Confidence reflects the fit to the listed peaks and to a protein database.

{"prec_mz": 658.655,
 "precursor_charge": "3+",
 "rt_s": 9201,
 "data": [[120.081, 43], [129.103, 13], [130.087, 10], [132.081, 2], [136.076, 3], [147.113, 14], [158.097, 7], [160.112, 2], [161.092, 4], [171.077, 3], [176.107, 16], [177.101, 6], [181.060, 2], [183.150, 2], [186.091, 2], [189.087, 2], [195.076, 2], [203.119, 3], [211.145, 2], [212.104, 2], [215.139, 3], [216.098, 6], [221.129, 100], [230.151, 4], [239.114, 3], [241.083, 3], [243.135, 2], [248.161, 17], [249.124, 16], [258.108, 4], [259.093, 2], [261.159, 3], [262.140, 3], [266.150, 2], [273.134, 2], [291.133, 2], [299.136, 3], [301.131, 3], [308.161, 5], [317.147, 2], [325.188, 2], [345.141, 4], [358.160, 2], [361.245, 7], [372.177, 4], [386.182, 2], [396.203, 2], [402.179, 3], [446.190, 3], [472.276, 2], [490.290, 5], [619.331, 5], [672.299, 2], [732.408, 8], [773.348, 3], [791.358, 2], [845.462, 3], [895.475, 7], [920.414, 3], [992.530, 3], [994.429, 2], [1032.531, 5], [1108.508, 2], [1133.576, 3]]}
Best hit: TFTSQEFTHYLEELTK (near certain, 99%)
PTMs: none
Theoretical neutral mass: 1972.9418 Da
Matched intensity: 78%
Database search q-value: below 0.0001
Protein: Enolase (eno, B4EUF7)
Location: 268-283
Protein's organism: Proteus mirabilis
Order not fixed by the main ion series: T1-F2, T3-F7
Peak assignments:
- y1, 147.113
- y2, 248.161
- y3, 361.245
- y4, 490.290
- y5, 619.331
- y6, 732.408
- y7, 895.475
- y8, 1032.531
- y9, 1133.576
- b2, 249.124
- y1-H2O, 129.103
- y1-NH3, 130.087
- y2-H2O, 230.151
- y4-H2O, 472.276
- a2, 221.129
- int(TS-CO), 161.092
- int(TS-H2O), 171.077
- int(TS), 189.087
- int(LT), 215.139
- int(SQ), 216.098
- int(TH), 239.114
- int(EE-H2O), 241.083
- int(LE), 243.135
- int(QE), 258.108
- int(EE), 259.093
- int(HY-CO), 273.134
- int(TSQ-H2O), 299.136
- int(HY), 301.131
- int(TSQ), 317.147
- int(SQE), 345.141
- int(LEE), 372.177
- int(FTH), 386.182
- int(THY), 402.179
- int(TSQE), 446.190
- Imm-F, 120.081
- Imm-Y, 136.076

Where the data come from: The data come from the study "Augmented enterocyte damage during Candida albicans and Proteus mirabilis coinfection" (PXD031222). The study covers Candida albicans and Proteus mirabilis HI4320. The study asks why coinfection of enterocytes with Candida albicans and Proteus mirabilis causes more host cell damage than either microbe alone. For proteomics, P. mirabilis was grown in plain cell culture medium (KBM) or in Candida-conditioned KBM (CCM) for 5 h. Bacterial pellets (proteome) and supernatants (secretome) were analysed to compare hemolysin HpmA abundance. The sample: strain: HI4320; medium: KBM cell culture medium; treatment: none (unconditioned medium); time: 5 h. Protease for the digest: trypsin. Instrument for these spectra: Q Exactive HF.